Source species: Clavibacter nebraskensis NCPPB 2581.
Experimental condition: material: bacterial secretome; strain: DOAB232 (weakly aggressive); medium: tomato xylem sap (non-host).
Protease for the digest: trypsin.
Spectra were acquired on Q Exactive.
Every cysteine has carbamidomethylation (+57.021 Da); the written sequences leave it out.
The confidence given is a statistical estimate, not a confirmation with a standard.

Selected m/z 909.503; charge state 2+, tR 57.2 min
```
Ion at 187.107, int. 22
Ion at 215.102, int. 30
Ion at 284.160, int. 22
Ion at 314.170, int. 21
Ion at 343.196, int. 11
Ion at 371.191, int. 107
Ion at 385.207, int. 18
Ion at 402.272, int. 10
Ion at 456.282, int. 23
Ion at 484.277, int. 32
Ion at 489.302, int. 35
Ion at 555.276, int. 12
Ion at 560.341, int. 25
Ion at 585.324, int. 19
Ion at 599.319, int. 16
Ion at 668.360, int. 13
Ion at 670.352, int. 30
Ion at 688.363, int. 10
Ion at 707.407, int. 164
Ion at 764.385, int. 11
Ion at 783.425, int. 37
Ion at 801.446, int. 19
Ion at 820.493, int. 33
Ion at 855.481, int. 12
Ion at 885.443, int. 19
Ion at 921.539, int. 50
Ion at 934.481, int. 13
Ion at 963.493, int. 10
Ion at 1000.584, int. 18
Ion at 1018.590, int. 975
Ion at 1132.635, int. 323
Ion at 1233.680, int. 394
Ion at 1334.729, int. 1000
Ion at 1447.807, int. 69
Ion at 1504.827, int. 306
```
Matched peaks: 402.272 -> y4, 489.302 -> y5, 560.341 -> y6, 707.407 -> y7, 820.493 -> y8, 921.539 -> y9, 1018.590 -> y10, 1132.635 -> y11, 1233.680 -> y12, 1334.729 -> y13, 1447.807 -> y14, 1504.827 -> y15, 215.102 -> b2, 314.170 -> b3, 371.191 -> b4, 484.277 -> b5, 585.324 -> b6, 1000.584 -> y10-H2O, 668.360 -> b7-H2O, 187.107 -> a2, 343.196 -> a4, 456.282 -> a5
Peptide call: DVVGITTNPTIFASALAK (99%)
Formula: C82H136N20O26 | Calculated mass: 1816.9935 Da | Taxon: Clavibacter nebraskensis | Neutral mass: 1816.991 Da